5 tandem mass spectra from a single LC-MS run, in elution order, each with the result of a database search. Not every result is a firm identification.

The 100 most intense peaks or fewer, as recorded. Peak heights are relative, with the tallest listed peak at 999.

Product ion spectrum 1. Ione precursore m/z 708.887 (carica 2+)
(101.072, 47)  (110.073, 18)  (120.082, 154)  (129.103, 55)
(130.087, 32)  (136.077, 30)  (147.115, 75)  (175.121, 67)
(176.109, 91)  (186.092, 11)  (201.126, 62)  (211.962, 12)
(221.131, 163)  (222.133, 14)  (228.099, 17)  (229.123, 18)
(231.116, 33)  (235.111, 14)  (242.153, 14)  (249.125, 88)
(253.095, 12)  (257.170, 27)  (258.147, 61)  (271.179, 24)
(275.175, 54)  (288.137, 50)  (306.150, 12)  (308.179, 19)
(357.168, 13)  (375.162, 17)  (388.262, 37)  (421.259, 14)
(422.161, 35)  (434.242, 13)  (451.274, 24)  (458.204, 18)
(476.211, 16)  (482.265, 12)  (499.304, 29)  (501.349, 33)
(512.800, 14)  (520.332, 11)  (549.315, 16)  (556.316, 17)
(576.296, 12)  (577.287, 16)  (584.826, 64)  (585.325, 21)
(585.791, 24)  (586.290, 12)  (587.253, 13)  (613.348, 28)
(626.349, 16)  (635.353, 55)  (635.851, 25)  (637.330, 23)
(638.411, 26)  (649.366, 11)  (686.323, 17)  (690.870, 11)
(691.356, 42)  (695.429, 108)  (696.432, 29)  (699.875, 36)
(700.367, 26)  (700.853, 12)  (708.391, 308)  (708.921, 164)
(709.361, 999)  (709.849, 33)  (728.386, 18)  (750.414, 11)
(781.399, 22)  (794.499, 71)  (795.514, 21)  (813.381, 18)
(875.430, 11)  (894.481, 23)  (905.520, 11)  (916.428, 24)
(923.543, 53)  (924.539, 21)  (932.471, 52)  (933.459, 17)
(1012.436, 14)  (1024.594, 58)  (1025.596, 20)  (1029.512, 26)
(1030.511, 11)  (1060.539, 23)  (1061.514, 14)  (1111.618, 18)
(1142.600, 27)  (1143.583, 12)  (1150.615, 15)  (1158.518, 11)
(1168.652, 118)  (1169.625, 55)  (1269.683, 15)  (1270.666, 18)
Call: FTGSTEVGHLIQK
Confidence: near certain, 99%
Identified fragments: 101.072 imm(Q); 110.073 imm(H); 120.082 imm(F); 129.103 y1-18; 130.087 y1-17; 147.115 y1; 201.126 internal EV-28; 221.131 a2; 222.133 a2 M+1; 229.123 internal EV; 231.116 b2-18; 242.153 internal IQ; 249.125 b2; 258.147 y2-17; 275.175 y2; 288.137 b3-18; 306.150 b3; 388.262 y3; 421.259 internal GHLI; 501.349 y4; 512.800 y9^2; 556.316 y10^2; 584.826 y11^2; 585.325 y11^2 M+1; 626.349 y12-18^2; 635.353 y12^2; 635.851 y12^2 M+1; 638.411 y5; 695.429 y6; 696.432 y6 M+1; 699.875 prec-18^2; 700.367 prec-17^2; 794.499 y7; 905.520 y8-18; 916.428 b9; 923.543 y8; 924.539 y8 M+1; 1024.594 y9; 1025.596 y9 M+1; 1029.512 b10; 1030.511 b10 M+1; 1111.618 y10; 1142.600 b11; 1168.652 y11; 1269.683 y12; 1270.666 b12

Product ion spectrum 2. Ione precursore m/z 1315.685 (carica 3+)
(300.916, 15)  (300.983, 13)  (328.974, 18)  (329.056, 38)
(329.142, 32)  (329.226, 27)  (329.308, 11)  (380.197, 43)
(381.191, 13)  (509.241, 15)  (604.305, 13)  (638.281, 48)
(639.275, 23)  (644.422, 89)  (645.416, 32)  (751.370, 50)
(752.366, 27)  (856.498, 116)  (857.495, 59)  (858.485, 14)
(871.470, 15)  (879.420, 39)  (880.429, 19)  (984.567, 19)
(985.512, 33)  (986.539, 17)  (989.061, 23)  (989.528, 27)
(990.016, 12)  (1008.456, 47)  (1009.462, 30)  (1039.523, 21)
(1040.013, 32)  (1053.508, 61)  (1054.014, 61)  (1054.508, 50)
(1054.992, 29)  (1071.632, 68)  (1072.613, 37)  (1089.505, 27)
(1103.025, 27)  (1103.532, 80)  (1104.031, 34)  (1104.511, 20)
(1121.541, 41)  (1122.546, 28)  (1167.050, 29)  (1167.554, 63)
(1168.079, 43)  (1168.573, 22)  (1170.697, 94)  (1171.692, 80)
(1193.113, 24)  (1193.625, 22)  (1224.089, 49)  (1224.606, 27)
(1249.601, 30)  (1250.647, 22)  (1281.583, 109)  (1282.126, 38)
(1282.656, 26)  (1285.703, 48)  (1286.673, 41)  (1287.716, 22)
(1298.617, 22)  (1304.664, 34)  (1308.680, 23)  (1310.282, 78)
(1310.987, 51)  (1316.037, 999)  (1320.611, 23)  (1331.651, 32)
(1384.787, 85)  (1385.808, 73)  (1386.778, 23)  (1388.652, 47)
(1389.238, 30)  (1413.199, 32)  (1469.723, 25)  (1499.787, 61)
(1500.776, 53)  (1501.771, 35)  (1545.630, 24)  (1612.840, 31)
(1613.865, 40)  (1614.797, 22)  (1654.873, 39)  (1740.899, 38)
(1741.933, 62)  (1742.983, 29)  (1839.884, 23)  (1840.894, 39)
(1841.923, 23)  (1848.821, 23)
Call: LHEEEIQELQAQIQEQHVQIDVDVSKPDLTAALR, carrying a sodium ion in place of a proton (+21.982 Da) at an undetermined site
Confidence: very likely, 90%
Identified fragments: 380.197 b3; 509.241 b4; 638.281 b5; 644.422 y6; 751.370 b6; 752.366 b6 M+1; 856.498 y8; 857.495 y8 M+1; 879.420 b7; 880.429 b7 M+1; 984.567 y9; 989.061 y18^2; 1008.456 b8; 1009.462 b8 M+1; 1053.508 b17^2; 1054.014 b17^2 M+1; 1054.508 b17^2 M+2; 1071.632 y10; 1103.025 b18^2; 1103.532 b9-18; 1104.511 b9-17; 1121.541 b9; 1122.546 b9 M+1; 1167.050 b19^2; 1167.554 b19^2 M+1; 1170.697 y11; 1171.692 y11 M+1; 1249.601 b10; 1285.703 y12; 1304.664 y23-17^2; 1384.787 y13; 1499.787 y14; 1840.894 b15

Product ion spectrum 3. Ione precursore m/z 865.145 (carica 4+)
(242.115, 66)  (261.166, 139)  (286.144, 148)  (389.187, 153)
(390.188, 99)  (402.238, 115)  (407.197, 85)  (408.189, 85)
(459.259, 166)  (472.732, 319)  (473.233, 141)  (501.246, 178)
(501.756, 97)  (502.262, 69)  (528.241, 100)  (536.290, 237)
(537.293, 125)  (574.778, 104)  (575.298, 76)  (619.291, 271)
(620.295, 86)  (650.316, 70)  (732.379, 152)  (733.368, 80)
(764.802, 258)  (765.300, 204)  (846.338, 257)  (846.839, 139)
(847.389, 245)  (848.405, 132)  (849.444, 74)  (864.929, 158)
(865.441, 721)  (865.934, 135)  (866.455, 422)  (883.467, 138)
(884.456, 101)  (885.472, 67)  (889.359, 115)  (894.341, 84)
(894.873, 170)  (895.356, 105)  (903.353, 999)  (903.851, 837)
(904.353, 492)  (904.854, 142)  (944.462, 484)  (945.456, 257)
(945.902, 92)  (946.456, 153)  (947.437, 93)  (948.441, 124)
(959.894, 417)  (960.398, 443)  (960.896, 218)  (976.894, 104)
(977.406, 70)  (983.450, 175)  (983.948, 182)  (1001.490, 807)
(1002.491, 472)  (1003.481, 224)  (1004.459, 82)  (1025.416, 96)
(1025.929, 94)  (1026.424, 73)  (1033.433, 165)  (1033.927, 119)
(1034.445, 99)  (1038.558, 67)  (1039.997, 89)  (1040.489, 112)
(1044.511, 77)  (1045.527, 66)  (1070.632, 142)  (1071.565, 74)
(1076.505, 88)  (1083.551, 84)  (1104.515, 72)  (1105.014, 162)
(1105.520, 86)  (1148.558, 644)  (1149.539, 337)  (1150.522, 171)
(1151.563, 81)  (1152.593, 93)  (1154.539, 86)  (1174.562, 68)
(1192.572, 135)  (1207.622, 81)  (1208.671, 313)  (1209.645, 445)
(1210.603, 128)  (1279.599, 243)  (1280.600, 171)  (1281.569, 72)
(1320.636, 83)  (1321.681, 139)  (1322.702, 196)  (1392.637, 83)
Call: LFPN[Deamidated]SLDQTDMHGDSEYNIMFGPDIC[Carbamidomethyl]GPGTK
Confidence: toss-up, 60%
Alternatives: LFPNSLDQ[Deamidated]TDMHGDSEYNIMFGPDIC[Carbamidomethyl]GPGTK (long shot, 10%); LFPNSLDQTDMHGDSEYN[Deamidated]IMFGPDIC[Carbamidomethyl]GPGTK (long shot, 10%)
Identified fragments, assuming the first: 261.166 b2; 402.238 y4; 459.259 y5; 472.732 y9^2; 473.233 y9^2 M+1; 501.246 y10^2; 574.778 y11^2; 619.291 y6; 620.295 y6 M+1; 732.379 y7; 847.389 y8; 894.873 b16^2; 944.462 y9; 983.450 y10-18; 1001.490 y10; 1002.491 y10 M+1; 1033.433 b18^2; 1033.927 b18^2 M+1; 1148.558 y11; 1279.599 y12; 1280.600 y12 M+1; 1392.637 y13

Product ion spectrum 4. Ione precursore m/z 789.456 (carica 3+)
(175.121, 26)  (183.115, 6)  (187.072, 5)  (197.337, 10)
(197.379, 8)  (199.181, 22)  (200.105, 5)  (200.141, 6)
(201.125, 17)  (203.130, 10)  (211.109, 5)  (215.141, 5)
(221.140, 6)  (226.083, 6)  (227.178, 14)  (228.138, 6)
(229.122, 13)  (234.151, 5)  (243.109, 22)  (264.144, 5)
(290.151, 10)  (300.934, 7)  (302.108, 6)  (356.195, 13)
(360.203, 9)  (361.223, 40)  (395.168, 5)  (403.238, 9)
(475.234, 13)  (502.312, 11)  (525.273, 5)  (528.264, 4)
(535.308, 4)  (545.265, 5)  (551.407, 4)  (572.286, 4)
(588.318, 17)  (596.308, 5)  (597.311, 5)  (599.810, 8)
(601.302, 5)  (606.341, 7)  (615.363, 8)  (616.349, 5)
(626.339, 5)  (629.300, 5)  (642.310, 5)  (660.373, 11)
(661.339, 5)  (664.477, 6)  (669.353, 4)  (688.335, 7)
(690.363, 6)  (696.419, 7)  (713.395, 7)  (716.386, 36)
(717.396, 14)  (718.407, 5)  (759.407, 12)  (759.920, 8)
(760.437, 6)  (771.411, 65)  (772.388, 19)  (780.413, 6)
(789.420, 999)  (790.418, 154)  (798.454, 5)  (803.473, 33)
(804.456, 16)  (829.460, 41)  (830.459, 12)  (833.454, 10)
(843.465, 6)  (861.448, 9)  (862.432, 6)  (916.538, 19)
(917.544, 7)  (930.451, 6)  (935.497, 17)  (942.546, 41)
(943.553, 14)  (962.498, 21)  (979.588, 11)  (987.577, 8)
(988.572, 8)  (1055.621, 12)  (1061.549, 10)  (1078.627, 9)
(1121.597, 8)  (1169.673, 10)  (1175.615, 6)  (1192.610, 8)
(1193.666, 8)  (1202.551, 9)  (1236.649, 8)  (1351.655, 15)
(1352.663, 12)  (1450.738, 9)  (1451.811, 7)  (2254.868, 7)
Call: KPLVIIAEDVDGEALSTLVLN[Deamidated]R
Confidence: very likely, 85%
Identified fragments: 175.121 y1; 290.151 y2; 403.238 y3; 664.477 b6; 690.363 b13^2; 803.473 y7; 916.538 y8; 917.544 y8 M+1; 979.588 b9; 987.577 y9; 988.572 y9 M+1; 1193.666 b11

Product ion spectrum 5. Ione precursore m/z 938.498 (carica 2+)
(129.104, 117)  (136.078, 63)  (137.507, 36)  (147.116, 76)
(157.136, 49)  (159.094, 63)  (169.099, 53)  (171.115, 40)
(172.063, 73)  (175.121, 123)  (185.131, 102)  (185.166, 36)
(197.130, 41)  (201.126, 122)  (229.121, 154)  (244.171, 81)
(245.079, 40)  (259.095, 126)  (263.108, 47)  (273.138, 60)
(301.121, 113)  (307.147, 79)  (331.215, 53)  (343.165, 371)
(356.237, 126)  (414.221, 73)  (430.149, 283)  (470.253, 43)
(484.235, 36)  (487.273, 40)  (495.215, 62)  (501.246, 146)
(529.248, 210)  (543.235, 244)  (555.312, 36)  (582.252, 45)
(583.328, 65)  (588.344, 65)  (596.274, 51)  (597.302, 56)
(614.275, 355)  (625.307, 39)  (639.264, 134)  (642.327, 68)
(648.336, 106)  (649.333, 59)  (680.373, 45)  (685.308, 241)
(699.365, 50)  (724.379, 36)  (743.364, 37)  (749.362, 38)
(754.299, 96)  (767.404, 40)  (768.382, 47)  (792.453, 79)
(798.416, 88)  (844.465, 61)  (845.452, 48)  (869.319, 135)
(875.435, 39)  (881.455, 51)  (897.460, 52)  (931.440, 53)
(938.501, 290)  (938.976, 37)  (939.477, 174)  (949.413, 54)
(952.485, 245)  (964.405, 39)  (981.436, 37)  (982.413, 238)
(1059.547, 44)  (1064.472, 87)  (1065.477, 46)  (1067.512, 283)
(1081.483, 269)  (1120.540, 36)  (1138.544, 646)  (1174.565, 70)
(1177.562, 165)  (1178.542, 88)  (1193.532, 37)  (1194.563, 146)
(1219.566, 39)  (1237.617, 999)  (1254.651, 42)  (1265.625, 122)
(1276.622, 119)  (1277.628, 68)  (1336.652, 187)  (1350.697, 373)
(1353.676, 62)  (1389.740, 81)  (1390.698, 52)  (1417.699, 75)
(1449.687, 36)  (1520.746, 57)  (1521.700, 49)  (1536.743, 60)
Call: AIK[Carbamyl]MLVLDEADEMLNK
Confidence: toss-up, 40%
Identified fragments: 129.104 y1-18; 147.116 y1; 157.136 a2; 185.131 b2; 356.237 b3; 470.253 b4-17; 487.273 b4; 555.312 b10-18^2; 583.328 b5-17; 743.364 b13-17^2; 749.362 y6; 931.440 y8-18; 1064.472 y9; 1065.477 y9 M+1; 1177.562 y10; 1276.622 y11; 1277.628 y11 M+1; 1353.676 b12-18; 1520.746 y13

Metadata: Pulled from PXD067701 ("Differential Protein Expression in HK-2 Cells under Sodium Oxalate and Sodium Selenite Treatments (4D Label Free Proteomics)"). Sample origin: Homo sapiens. Conditions of this sample: strain: HK-2; material: cells; treatment: sodium oxalate. Digested with trypsin. Fragmentation by HCD; spectra measured on Q Exactive.